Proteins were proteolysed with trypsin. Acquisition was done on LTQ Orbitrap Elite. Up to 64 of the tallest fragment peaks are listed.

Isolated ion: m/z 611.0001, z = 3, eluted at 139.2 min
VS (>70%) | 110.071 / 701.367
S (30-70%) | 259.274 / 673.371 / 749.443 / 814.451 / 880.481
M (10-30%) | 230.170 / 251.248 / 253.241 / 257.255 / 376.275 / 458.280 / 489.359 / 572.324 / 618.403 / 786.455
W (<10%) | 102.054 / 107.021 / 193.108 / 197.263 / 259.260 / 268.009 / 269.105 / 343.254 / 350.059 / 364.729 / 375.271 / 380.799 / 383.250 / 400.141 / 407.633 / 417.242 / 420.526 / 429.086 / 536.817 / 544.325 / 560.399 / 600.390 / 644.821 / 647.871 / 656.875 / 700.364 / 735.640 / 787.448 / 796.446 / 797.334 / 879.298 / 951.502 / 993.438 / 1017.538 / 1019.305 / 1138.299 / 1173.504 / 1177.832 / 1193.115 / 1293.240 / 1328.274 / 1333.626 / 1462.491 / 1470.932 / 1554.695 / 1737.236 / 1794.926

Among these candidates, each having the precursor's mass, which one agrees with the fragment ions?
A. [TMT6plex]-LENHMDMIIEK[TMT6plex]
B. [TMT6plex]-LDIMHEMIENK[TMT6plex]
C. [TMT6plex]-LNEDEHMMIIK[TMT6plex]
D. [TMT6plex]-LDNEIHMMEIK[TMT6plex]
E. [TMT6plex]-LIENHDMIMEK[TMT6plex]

D - [TMT6plex]-LDNEIHMMEIK[TMT6plex]. Ion types: b and y; matched: 3 for A, 3 for B, 4 for C, 12 for D and 5 for E.

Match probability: 99%
Labelled peaks: imm(E) (102.05), imm(H) (110.07), tag ion (230.17), internal-HM (269.11), b1 (343.25), y1 (376.28), b2 (458.28), y2 (489.36), a3 (544.33), b3 (572.32), y3-H2O (600.39), y3 (618.40), a4 (673.37), b4 (701.37), y4 (749.44), a5 (786.46), b5-H2O (796.45), b5 (814.45), y5 (880.48), b6 (951.50), y6 (1017.54)